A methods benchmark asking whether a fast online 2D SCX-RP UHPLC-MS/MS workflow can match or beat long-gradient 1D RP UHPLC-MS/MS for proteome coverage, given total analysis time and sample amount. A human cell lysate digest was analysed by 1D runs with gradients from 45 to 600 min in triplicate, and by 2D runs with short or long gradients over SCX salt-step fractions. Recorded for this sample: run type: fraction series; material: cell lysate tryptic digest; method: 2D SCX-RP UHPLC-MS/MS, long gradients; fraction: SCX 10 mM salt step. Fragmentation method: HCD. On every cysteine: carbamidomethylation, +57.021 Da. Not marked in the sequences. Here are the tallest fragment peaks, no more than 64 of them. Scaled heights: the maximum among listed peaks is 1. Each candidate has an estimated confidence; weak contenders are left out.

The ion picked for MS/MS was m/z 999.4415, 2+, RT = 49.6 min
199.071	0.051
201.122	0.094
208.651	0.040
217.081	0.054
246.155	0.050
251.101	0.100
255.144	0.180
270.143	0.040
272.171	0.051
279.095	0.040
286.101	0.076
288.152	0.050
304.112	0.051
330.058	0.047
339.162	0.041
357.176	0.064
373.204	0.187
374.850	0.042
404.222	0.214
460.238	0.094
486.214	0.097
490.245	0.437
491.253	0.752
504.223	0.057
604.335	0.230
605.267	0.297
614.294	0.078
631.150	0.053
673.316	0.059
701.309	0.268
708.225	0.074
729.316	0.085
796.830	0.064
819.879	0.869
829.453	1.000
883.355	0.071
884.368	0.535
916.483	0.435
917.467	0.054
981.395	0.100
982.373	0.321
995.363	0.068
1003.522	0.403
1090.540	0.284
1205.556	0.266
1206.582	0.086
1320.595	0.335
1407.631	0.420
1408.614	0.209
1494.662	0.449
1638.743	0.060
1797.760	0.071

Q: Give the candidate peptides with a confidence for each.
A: SLSSESSDDSSSPQLSGTAR (prob. 0.99)

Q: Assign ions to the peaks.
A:
  246.155 y2
  404.222 y4
  491.253 y5
  604.335 y6
  829.453 y8
  916.483 y9
  1003.522 y10
  1090.540 y11
  1205.556 y12
  1320.595 y13
  1407.631 y14
  1494.662 y15
  1797.760 y18
  201.122 b2
  288.152 b3
  504.223 b5
  995.363 b10
  270.143 b3-H2O
  357.176 b4-H2O
  486.214 b5-H2O
  199.071 int. SE-H2O
  217.081 int. SE
  286.101 int. SSE-H2O
  304.112 int. SSE

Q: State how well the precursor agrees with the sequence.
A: Calc. m/z 999.4483, error -6.8 ppm.

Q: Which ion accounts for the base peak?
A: m/z 829.453: y8, the last 8 residues (PQLSGTAR), charge 1+.

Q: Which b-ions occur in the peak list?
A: b2, b3, b5 and b10.

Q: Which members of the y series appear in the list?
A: y2, y4, y5, y6, y8, y9, y10, y11, y12, y13, y14, y15 and y18.